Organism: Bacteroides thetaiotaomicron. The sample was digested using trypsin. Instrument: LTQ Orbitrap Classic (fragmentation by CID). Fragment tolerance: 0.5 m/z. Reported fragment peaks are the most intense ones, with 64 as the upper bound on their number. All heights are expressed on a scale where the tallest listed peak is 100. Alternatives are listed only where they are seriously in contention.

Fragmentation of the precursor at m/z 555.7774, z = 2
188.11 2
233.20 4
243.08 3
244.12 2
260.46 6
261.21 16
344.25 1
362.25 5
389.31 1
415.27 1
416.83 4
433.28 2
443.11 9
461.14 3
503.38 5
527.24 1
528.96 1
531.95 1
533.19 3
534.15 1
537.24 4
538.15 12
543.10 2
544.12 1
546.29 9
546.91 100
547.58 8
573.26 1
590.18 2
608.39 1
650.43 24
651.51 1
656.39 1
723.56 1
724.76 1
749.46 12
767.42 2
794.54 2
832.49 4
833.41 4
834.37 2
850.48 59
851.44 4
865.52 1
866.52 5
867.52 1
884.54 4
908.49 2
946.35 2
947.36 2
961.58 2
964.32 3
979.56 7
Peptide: METVFNEIK
Est. probability: 99%
Elemental formula: C49H79N11O16S
Error: -2.2 ppm
Matched intensity: 75%
Backbone bonds with an ion: 6 of 8
Peak assignments:
  233.20 a2
  243.08 b2-H2O
  260.46 y2
  261.21 b2
  362.25 b3
  416.83 y7-H2O++
  461.14 b4
  503.38 y4
  546.91 parent-H2O++
  547.58 parent-NH3++
  650.43 y5
  651.51 y5 M+1
  749.46 y6
  832.49 y7-H2O
  850.48 y7
  851.44 b7
  947.36 b8-NH3
  979.56 y8